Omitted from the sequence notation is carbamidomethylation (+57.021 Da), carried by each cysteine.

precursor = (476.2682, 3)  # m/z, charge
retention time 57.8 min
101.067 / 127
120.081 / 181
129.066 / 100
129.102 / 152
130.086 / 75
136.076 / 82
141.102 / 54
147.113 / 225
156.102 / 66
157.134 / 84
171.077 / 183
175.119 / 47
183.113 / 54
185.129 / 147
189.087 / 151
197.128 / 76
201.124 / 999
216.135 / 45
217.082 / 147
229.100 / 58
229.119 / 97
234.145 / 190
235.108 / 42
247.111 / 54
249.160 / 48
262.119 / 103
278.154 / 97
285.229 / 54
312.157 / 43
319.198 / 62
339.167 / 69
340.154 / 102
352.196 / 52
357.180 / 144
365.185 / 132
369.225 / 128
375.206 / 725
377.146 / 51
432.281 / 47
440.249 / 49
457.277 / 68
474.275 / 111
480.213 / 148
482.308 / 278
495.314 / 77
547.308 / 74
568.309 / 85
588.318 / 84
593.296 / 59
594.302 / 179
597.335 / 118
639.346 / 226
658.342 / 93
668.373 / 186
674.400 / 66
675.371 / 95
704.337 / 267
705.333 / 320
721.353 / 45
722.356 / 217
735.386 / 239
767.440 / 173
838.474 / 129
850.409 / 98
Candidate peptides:
  KPDVQALQDIATK (confidence 90%)
Modifications: none | Chemical formula: C62H107N17O21 | Theoretical neutral mass: 1425.7827 Da | Precursor error: +0.0 ppm | Matched intensity: 13% | Bond coverage: 8 of 12 | Stretches of unproven order: K1-V4, A11-T12
What each peak is:
ion	m/z
y1-H2O	129.102
y1-NH3	130.086
y1	147.113
y3	319.198
y4	432.281
b4	440.249
y5	547.308
b5	568.309
b6	639.346
y6-NH3	658.342
y6	675.371
Further peaks fit a co-eluting peptide: TDFNVPMK, charge 2, m/z 476.23; its peaks: b2 217.082, y2 278.154, y3 375.206, y4 474.275, y5 588.318, y6 735.386, y7 850.409

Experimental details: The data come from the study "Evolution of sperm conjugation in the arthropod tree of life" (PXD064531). Recorded for this sample: organism: Cuerna striata; material: spermatostyles (pooled from several males); extract: SDS-PAGE gel slice, in-gel tryptic digest; fraction: gel slice 3. The sample was digested using trypsin. Note that the instrument was Orbitrap Fusion Lumos.